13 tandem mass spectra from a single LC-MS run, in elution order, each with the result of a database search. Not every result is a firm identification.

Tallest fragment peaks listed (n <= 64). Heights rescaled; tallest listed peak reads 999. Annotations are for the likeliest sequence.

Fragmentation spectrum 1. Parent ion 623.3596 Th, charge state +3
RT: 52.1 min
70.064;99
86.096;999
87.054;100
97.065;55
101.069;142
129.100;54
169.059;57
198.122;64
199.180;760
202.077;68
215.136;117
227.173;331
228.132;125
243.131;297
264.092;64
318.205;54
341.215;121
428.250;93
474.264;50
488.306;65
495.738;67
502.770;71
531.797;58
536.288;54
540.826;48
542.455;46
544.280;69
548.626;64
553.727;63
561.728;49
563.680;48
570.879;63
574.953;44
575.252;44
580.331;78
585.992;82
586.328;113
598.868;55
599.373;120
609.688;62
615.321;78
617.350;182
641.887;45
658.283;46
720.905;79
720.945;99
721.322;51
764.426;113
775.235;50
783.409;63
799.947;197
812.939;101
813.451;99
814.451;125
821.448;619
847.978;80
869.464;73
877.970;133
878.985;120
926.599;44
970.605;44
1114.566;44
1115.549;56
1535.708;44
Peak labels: 318.21 = y2 +K[+43.0058]K, 598.87 = y10^2, 720.91 = y12^2 +DE, 764.43 = y13^2 +S, 821.45 = y14^2 +N, 877.97 = y15^2 +I, 227.17 = b2 +II, 341.22 = b3 +N, 428.25 = b4 +S, 129.10 = y1-H2O, 540.83 = y9-NH3^2, 812.94 = y14-NH3^2, 869.46 = y15-NH3^2, 199.18 = a2, 617.35 = precursor-H2O^3, 228.13 = internal IN, 70.06 = immonium P, 86.10 = immonium L/I, 87.05 = immonium N, 101.07 = immonium Q
Potential peptides:
  IINSDEVQSVVRPIK[+43.0058]K - 0.20
  IINSDEVQSVVRPIKK[+43.0058] - 0.10
The doubt is over which residue is modified.

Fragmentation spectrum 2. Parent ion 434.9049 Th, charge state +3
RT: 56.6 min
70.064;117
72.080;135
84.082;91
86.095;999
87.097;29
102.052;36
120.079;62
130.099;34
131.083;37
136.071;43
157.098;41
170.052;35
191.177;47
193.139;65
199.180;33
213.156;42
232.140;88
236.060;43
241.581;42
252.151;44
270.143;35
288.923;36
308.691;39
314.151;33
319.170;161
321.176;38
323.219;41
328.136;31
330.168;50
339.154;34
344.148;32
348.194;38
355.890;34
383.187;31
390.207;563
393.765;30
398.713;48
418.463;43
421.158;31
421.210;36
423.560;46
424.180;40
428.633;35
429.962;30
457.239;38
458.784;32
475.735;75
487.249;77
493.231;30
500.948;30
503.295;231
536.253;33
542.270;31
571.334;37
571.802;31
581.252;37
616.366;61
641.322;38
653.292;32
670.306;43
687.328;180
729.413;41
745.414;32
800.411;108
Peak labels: 232.14 = y2 +GR, 319.17 = y3 +S, 390.21 = y4 +A, 503.30 = y5 +I, 252.15 = y5^2, 308.69 = y6^2 +L, 745.41 = y7 +E, 457.24 = b4, 687.33 = b6 +TE, 800.41 = b7 +L, 670.31 = b6-NH3, 86.10 = immonium L/I, 87.10 = immonium L/I M+1
Potential peptides:
  GK[+43.0058]DITELIASGR - 0.60
  [+43.0058]-GKDITELIASGR - 0.25
The doubt is over which residue is modified.

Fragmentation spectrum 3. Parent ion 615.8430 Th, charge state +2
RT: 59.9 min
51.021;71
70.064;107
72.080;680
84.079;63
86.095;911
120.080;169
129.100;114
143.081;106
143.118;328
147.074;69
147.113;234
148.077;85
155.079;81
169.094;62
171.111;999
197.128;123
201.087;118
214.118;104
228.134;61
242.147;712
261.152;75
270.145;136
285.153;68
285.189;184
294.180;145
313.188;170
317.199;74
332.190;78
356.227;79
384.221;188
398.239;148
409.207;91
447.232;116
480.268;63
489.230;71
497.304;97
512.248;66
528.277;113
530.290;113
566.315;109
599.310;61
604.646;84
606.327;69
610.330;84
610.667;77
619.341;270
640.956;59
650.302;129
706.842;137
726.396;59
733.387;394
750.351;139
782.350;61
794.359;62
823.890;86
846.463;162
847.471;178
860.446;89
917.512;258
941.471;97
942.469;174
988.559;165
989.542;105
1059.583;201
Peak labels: 147.11 = y1 +K, 294.18 = y2 +F, 409.21 = y3 +D, 619.34 = y5 +PI, 733.39 = y6 +N, 846.46 = y7 +L, 917.51 = y8 +A, 988.56 = y9 +A, 1059.58 = y10 +A, 530.29 = y10^2, 171.11 = b2 +VA, 242.15 = b3 +A, 313.19 = b4 +A, 384.22 = b5 +A, 497.30 = b6 +L, 129.10 = y1-H2O, 143.12 = a2, 285.19 = a4, 356.23 = a5, 143.08 = internal AA, 214.12 = internal AAA, 228.13 = internal LN, 285.15 = internal AAAA, 70.06 = immonium P, 72.08 = immonium V, 84.08 = immonium K-NH3, 86.10 = immonium L/I, 120.08 = immonium F, 847.47 = y7 M+1
Potential peptides:
  VAAAALNPIDFK via the M+1 peak - 0.90
Calculated mass: 1228.6816 Da
Bond coverage: 9 of 11
Stretches of unproven order: V1-A2, P8-I9

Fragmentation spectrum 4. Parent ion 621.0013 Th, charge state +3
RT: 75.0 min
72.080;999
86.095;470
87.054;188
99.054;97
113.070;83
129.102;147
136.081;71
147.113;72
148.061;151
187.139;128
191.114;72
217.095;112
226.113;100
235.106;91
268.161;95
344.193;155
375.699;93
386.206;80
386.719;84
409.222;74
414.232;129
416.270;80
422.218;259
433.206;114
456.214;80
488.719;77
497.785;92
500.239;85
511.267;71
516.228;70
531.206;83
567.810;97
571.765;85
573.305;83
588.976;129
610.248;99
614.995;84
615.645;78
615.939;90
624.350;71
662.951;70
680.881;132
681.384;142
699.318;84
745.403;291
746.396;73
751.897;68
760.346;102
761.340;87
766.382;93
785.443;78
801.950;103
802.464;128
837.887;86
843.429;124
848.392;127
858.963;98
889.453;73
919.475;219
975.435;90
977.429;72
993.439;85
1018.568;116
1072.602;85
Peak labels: none made
Potential peptides: none found

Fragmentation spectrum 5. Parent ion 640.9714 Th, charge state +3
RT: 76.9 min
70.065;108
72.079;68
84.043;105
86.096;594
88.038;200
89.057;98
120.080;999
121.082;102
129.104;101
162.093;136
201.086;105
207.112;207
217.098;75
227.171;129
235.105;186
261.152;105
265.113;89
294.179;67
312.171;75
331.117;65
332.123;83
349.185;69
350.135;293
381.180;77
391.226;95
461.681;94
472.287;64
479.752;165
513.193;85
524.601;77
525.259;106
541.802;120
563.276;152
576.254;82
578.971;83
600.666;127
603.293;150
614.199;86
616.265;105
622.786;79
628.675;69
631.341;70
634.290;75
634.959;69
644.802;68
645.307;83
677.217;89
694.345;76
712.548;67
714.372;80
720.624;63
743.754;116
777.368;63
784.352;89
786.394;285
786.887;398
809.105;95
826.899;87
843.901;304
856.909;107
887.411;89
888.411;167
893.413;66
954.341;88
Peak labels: none made
Potential peptides: none found

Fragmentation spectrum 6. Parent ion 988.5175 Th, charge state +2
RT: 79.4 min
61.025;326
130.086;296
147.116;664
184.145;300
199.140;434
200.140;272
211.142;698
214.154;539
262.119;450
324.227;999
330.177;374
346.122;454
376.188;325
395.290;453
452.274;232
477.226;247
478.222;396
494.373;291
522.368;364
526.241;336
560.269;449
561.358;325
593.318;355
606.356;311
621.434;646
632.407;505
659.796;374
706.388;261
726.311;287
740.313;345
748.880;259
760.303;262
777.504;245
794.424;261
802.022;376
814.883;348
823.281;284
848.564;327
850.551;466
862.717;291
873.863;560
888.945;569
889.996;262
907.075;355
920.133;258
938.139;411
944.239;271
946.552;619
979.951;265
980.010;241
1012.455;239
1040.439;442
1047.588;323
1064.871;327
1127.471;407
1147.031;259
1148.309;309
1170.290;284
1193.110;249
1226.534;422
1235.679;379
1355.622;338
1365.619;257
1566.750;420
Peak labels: 526.24 = y4, 726.31 = y6 +EA, 1040.44 = y9 +AEN, 1127.47 = y10 +S, 1226.53 = y11 +V, 1566.75 = y15, 888.95 = y17^2 +PI, 199.14 = b2 +VV, 522.37 = b5 +PIL, 621.43 = b6 +V, 848.56 = b9 +GAV
Potential peptides:
  VVPILVGAVSAENEAMYGR via the M+1 peak - 0.99
Calculated mass: 1974.0244 Da
Bond coverage: 9 of 18
Stretches of unproven order: P3-I4, G7-A8, A11-N13, E14-A15, M16-R19

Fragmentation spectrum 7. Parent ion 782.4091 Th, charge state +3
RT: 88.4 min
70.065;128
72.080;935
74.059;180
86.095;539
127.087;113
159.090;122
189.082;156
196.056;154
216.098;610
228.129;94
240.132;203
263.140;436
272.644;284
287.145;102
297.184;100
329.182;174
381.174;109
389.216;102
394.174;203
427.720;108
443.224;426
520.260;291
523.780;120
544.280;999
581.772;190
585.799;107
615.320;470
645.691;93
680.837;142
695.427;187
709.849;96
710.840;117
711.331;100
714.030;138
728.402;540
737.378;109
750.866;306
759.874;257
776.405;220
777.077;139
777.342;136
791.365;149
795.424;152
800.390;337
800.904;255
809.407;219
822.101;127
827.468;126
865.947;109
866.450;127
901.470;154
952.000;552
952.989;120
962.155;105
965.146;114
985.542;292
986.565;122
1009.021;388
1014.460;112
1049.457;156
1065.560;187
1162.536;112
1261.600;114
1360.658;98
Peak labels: 544.28 = y5, 272.64 = y5^2, 615.32 = y6 +A, 728.40 = y7 +L, 827.47 = y8 +V, 985.54 = y10 +GT, 795.42 = y16^2, 952.00 = y19^2 +PSE, 1009.02 = y20^2 +N, 1065.56 = y21^2 +L, 216.10 = b2 +TN, 329.18 = b3 +L, 443.22 = b4 +N, 1049.46 = b10, 1162.54 = b11 +I, 1261.60 = b12 +V, 1360.66 = b13 +V, 737.38 = y15-NH3^2, 74.06 = a1, 776.41 = precursor-H2O^3, 70.07 = immonium P, 72.08 = immonium V, 86.10 = immonium L/I
Potential peptides:
  TNLNPSEVGDIVVGTVLAPGSQR, carrying a sodium ion in place of a proton (+21.982 Da) at an undetermined site - 0.90

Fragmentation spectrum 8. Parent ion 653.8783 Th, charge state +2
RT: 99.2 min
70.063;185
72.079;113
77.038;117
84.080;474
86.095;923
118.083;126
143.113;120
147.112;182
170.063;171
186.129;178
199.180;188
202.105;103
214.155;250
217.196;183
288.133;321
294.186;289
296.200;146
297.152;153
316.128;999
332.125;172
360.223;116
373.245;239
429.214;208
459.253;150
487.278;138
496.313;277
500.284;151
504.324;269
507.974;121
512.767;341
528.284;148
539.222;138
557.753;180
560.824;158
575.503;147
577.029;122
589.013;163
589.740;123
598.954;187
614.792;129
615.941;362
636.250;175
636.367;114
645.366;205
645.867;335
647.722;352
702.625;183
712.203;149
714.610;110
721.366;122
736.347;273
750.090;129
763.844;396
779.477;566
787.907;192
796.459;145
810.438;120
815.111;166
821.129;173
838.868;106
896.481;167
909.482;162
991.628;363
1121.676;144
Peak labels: 147.11 = y1 +K, 294.19 = y2 +F, 504.32 = y4 +PL, 779.48 = y6 +FK, 991.63 = y8 +LV, 496.31 = y8^2, 316.13 = b2 +WE, 429.21 = b3 +L, 528.28 = b4 +V, 288.13 = a2, 500.28 = a4, 645.37 = precursor-NH3^2, 70.06 = immonium P, 72.08 = immonium V, 84.08 = immonium K-NH3, 86.10 = immonium L/I
Potential peptides:
  WELVFKPLFK - 0.95
Calculated mass: 1305.7485 Da
Bond coverage: 6 of 9
Stretches of unproven order: W1-E2, F5-K6, P7-L8

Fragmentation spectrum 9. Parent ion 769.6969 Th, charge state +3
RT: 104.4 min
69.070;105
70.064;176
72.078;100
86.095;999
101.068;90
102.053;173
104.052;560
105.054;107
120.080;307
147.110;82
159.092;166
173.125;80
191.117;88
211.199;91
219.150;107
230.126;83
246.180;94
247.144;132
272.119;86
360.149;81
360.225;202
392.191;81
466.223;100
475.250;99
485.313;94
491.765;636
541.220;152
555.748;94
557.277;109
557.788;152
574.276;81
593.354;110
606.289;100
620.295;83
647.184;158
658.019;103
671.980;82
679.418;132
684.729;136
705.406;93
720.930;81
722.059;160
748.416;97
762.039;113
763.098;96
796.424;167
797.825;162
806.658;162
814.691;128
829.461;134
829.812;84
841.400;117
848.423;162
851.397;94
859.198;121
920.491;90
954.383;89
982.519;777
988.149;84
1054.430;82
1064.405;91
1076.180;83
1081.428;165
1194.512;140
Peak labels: 147.11 = y1 +K, 246.18 = y2 +V, 593.35 = y5 +LSF, 982.52 = y8 +PEY, 491.77 = y8^2, 557.28 = y9^2 +M, 851.40 = y14^2, 247.14 = b2 +VF, 360.23 = b3 +I, 606.29 = b5 +MD, 1081.43 = b9, 1194.51 = b10 +L, 1064.41 = b9-NH3, 219.15 = a2, 70.06 = immonium P, 72.08 = immonium V, 86.10 = immonium L/I, 104.05 = immonium M, 120.08 = immonium F, 105.05 = immonium M M+1
Potential peptides:
  VFIMDNCEELMPEYLSFVK - 0.99
Calculated mass: 2306.0673 Da
Bond coverage: 9 of 18
Stretches of unproven order: V1-F2, M4-D5, N6-E9, P12-Y14, L15-F17

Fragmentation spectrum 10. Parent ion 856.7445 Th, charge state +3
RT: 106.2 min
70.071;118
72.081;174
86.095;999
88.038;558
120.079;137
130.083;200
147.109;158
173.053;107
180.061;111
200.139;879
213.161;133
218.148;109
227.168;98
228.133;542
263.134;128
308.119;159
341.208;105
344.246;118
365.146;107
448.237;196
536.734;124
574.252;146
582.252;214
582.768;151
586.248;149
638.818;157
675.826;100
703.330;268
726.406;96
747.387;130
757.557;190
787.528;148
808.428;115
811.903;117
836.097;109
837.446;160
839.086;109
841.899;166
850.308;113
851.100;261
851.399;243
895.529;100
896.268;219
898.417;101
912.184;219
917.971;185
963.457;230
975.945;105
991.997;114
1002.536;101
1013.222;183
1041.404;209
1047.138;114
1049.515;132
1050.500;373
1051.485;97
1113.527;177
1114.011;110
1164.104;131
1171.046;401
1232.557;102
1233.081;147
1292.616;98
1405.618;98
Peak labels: 218.15 = y2 +AK, 448.24 = y4 +ET, 747.39 = y7 +EAV, 963.46 = y9 +SE, 1050.50 = y10 +S, 1292.62 = y12 +EI, 992.00 = y18^2, 1049.52 = y19^2 +D, 1113.53 = y20^2 +Q, 1171.05 = y21^2 +D, 228.13 = b2 +NL, 586.25 = b5 +DQD, 1405.62 = b12, 200.14 = a2, 72.08 = immonium V, 86.10 = immonium L/I, 88.04 = immonium D
Potential peptides:
  NLDQDIVDEVIEISSEEAVETAK and a sodium ion in place of a proton (+21.982 Da), position not fixed by the fragments - 0.90

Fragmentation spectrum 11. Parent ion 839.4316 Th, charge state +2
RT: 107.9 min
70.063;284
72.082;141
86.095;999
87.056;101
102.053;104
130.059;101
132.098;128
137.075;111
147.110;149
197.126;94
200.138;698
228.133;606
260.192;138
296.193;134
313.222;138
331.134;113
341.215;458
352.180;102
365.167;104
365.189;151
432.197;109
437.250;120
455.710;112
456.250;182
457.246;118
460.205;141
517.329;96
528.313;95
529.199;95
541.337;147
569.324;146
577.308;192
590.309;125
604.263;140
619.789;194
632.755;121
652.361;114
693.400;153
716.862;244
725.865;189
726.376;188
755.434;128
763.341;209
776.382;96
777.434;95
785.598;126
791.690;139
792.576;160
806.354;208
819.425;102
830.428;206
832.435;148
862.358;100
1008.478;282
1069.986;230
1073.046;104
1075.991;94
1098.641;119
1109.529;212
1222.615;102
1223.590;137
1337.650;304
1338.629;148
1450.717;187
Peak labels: 147.11 = y1 +K, 260.19 = y2 +I, 577.31 = y5 +ADM, 1008.48 = y9, 1109.53 = y10 +T, 1222.62 = y11 +L, 1337.65 = y12 +D, 1450.72 = y13 +L, 725.87 = y13^2, 228.13 = b2 +NL, 341.22 = b3 +L, 456.25 = b4 +D, 569.32 = b5 +L, 716.86 = y13-H2O^2, 652.36 = b6-H2O, 87.06 = a1, 200.14 = a2, 313.22 = a3, 830.43 = precursor-H2O^2, 72.08 = immonium V, 86.10 = immonium L/I
Potential peptides:
  NLLDLTCQTVADMIK - 0.99
Calculated mass: 1676.8477 Da
Bond coverage: 8 of 14
Stretches of unproven order: N1-L2, C7-V10, A11-M13

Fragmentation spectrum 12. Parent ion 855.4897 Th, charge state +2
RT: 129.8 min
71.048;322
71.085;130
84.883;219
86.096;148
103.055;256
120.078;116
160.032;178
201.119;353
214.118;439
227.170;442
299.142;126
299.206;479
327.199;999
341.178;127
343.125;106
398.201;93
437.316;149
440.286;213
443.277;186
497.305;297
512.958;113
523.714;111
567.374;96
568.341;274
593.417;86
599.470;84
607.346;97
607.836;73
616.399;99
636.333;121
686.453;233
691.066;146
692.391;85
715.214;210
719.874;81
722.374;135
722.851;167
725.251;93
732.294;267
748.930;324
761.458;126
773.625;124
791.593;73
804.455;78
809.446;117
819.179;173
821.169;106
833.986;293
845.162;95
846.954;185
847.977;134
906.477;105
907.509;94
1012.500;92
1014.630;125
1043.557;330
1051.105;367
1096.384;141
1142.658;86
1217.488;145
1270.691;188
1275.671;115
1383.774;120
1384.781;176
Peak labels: 1043.56 = y9, 607.35 = y11^2 +AV, 1270.69 = y12 +G, 1383.77 = y13 +L, 692.39 = y13^2, 748.93 = y14^2 +L, 214.12 = b2 +[+43.0058]-GI, 327.20 = b3 +L, 440.29 = b4 +L, 497.31 = b5 +G, 568.34 = b6 +A, 299.21 = a3, 86.10 = immonium L/I, 120.08 = immonium F, 1384.78 = y13 M+1
Potential peptides:
  [+43.0058]-GILLGAVHGVVESLFR - 0.40

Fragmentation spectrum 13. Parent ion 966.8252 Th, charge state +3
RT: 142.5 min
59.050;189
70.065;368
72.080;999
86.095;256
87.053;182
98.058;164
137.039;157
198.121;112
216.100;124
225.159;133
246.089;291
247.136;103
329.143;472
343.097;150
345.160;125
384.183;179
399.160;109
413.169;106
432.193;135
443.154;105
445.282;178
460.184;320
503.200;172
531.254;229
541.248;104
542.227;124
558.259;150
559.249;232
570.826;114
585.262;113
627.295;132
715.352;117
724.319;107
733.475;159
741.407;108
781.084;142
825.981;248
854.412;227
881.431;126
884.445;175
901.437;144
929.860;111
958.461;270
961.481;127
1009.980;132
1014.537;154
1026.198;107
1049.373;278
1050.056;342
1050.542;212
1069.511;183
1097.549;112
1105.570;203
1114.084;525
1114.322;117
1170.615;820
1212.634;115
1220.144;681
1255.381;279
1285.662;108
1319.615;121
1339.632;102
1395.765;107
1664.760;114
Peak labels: 627.30 = y5, 1097.55 = y9, 884.45 = y15^2, 1014.54 = y17^2 +IF, 1050.06 = y18^2 +A, 1114.08 = y19^2 +Q, 1170.62 = y20^2 +I, 1220.14 = y21^2 +V, 1285.66 = y22^2 +M, 329.14 = b3 +VDN, 460.18 = b4 +M, 559.25 = b5 +V, 724.32 = y6-NH3, 1105.57 = y19-NH3^2, 443.15 = b4-NH3, 541.25 = b5-H2O, 542.23 = b5-NH3, 854.41 = b8-NH3, 432.19 = a4, 531.25 = a5, 246.09 = internal NM, 345.16 = internal NMV, 445.28 = internal AIFL, 72.08 = immonium V, 86.10 = immonium L/I
Potential peptides:
  VDNMVIQAIFLLDTLDKD[+14.0157]VNSFSMR - 0.25
  VDNMVIQAIFLLDTLDK[+14.0157]DVNSFSMR - 0.05
The doubt is over which residue is modified.

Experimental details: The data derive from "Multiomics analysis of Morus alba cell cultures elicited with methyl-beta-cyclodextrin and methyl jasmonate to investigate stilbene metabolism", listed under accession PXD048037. Taxon: Morus alba. The sample: material: suspension culture cells; extract: total protein, phenol extraction, tryptic digest. The peptides result from digestion with trypsin. The instrument in this experiment was 6550 iFunnel Q-TOF LC/MS; ions were fragmented by CID.